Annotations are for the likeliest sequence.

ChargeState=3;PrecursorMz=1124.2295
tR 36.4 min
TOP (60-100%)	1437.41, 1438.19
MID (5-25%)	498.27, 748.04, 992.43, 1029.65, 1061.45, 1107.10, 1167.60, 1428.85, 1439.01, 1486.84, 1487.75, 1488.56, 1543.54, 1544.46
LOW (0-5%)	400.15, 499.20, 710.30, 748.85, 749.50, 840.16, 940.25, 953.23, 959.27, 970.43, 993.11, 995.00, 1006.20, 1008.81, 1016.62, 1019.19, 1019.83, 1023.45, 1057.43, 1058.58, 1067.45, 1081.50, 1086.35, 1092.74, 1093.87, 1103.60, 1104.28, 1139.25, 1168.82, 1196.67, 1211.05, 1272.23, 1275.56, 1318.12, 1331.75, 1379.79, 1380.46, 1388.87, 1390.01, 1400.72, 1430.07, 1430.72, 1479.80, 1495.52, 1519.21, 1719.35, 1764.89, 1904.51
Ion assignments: 710.30 = y5; 748.04 = y12++; 840.16 = y14++; 953.23 = y16++; 1081.50 = y18++; 1139.25 = y19++; 1167.60 = y20++; 1437.41 = y25++ or b27++; 1486.84 = y26++; 1543.54 = y27++
Candidate: DAVLVPLDTIGDEKPEALPDSDQEILVYC[Carbamidomethyl]R
Certainty: 0.98
PTMs: carbamidomethylation on C29 | Molecular formula: C147H236N36O52S | Theoretical neutral mass: 3369.6650 Da | Explained intensity: 30% | Bonds covered: 9 of 29 | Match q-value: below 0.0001 | Organism: Eubacterium limosum | Residues whose order the peaks leave open: D1-V3, V5-I10, E13-K14, P15-E16, A17-L18, P19-I25, L26-R30

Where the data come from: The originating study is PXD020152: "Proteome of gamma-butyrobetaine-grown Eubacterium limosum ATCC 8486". The sample material stems from Eubacterium limosum. Recorded for this sample: strain: ATCC 8486; genome: CP019962.1; material: cells; treatment: gamma-butyrobetaine as growth substrate; dose: 50 mM; medium: defined anaerobic low salt medium. The proteins had been digested by trypsin. MS instrument: Orbitrap Fusion. Fragment m/z values are accurate only to about 0.5.